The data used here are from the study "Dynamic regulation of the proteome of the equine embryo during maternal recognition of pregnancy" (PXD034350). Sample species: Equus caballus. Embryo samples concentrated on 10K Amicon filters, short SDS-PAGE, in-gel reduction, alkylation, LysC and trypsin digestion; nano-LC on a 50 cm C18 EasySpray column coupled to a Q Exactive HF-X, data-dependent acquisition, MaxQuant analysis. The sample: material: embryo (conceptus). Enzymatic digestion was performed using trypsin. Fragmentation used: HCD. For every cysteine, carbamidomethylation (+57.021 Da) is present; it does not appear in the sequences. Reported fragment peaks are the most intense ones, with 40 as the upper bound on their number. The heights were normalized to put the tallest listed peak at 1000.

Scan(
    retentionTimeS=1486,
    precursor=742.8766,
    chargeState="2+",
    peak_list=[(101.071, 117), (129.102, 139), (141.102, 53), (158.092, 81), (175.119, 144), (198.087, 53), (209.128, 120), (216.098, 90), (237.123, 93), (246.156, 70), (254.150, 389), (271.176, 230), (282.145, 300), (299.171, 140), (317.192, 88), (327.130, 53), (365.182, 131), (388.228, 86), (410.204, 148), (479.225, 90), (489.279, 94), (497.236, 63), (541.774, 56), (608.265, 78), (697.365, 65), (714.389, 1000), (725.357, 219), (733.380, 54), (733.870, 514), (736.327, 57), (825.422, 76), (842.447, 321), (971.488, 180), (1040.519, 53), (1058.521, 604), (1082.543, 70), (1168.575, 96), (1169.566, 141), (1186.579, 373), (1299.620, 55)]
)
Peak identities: none
Peptide call: no reliable match